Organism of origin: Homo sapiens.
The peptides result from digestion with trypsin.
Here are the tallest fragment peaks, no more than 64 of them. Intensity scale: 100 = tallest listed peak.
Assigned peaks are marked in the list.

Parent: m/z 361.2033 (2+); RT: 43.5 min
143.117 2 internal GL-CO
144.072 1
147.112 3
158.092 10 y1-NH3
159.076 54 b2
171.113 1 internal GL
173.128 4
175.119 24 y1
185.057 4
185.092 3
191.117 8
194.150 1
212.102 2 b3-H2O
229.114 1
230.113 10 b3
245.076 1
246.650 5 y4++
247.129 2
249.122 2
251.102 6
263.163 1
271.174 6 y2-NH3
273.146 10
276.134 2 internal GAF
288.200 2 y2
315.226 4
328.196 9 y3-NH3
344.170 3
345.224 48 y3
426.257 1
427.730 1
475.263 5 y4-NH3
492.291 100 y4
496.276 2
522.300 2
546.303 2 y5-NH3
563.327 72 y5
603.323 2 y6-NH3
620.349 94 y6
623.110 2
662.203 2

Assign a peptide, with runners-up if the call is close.
1) TGAFGLR (confidence 0.99)

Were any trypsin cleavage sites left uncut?
Missed sites: 0.